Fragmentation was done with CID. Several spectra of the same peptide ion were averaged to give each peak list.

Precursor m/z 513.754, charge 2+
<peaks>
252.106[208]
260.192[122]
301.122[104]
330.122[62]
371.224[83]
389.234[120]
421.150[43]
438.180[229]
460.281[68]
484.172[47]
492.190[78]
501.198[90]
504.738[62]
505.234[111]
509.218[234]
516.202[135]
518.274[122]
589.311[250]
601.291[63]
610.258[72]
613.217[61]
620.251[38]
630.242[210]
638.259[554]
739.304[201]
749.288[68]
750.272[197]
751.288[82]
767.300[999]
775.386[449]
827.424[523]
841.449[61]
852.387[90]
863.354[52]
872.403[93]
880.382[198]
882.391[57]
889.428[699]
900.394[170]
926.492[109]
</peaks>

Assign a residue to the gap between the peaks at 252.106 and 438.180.
Here the gap is 186.074, a match for tryptophan (W) with its residue mass of 186.079.

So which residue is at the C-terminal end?
Lysine (K)

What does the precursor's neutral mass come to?
Result 1025.493 Da; calc: (m/z − 1.00728) × 2.

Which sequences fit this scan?
HNWAEEIK, probability 0.99

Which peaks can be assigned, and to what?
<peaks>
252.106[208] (b2)
260.192[122] (y2)
301.122[104] (int(NW))
330.122[62] (int(AEE))
371.224[83] (y3-18)
389.234[120] (y3)
421.150[43] (?)
438.180[229] (b3)
460.281[68] (?)
484.172[47] (?)
492.190[78] (b4-17)
501.198[90] (int(NWAE))
504.738[62] (prec-18^2+)
505.234[111] (prec-17^2+)
509.218[234] (b4)
516.202[135] (int(WAEE))
518.274[122] (y4)
589.311[250] (y5)
601.291[63] (?)
610.258[72] (a5)
613.217[61] (?)
620.251[38] (b5-18)
630.242[210] (?)
638.259[554] (b5)
739.304[201] (a6)
749.288[68] (b6-18)
750.272[197] (b6-17)
751.288[82] (b6-17 isotope)
767.300[999] (b6)
775.386[449] (y6)
827.424[523] (?)
841.449[61] (?)
852.387[90] (a7)
863.354[52] (b7-17)
872.403[93] (y7-17)
880.382[198] (b7)
882.391[57] (?)
889.428[699] (y7)
900.394[170] (?)
926.492[109] (?)
</peaks>

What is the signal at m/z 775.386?
m/z 775.386: y6, the last 6 residues (WAEEIK), charge 1+.